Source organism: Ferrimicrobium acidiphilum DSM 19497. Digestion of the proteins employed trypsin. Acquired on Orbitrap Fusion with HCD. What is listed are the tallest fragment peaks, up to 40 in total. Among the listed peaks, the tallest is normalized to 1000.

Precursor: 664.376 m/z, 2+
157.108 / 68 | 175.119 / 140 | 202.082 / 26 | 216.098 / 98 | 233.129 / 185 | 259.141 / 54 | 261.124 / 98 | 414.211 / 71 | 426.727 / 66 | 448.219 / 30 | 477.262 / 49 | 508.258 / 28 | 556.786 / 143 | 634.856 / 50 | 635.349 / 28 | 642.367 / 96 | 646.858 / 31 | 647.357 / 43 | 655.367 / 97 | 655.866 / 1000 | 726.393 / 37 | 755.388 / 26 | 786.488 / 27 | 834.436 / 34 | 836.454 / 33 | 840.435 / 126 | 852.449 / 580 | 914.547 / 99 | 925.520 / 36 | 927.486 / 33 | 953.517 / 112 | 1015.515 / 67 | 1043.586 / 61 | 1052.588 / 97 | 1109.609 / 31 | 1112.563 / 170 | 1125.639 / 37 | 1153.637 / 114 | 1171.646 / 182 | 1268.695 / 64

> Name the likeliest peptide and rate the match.
RQEQLANIVTR (very high, 99%)

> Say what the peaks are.
157.108 y1-H2O, 175.119 y1, 259.141 y2-NH3, 414.211 b3, 477.262 b8 2+, 655.367 precursor-H2O 2+, 655.866 precursor-NH3 2+, 726.393 b6, 786.488 y7, 840.435 b7, 914.547 y8, 925.520 a8, 953.517 b8, 1043.586 y9, 1052.588 b9, 1125.639 a10, 1153.637 b10, 1171.646 y10

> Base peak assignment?
At m/z 655.866: precursor-NH3 2+, corresponding to the whole peptide after loss of ammonia.

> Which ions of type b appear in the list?
b3, b6, b7, b8, b9 and b10.

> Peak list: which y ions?
y1, y7, y8, y9 and y10.